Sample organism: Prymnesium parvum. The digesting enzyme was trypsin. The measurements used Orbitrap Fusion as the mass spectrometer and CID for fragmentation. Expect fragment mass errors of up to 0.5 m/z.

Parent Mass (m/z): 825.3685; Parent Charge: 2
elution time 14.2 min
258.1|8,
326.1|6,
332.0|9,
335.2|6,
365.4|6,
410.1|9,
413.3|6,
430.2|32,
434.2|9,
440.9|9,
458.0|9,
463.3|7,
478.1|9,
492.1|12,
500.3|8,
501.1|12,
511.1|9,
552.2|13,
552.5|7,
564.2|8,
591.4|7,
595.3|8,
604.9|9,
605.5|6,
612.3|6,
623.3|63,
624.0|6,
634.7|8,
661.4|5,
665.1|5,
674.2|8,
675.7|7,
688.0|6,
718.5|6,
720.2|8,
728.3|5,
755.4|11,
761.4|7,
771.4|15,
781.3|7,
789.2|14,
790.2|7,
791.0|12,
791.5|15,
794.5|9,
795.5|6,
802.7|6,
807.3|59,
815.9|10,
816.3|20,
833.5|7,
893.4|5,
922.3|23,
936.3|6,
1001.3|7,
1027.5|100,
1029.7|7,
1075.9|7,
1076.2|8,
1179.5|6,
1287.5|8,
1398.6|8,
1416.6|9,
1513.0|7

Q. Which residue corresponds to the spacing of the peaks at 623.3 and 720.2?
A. The observed gap, 96.9, agrees with the residue mass of proline (P), 97.1.

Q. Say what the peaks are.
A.
y4	492.1
y7 +PED	833.5
y9 +PP	1027.5
y14++	728.3
b4	410.1
b6 +AA	552.2
b7 +A	623.3
b8 +P	720.2
b10++ +PP	458.0
b13 +EDE	1287.5
b14 +E	1416.6
y13-H2O++	675.7
b14-H2O	1398.6
a7	595.3

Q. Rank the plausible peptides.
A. HGSQAAAPPPEDEEKS
Probability: 99%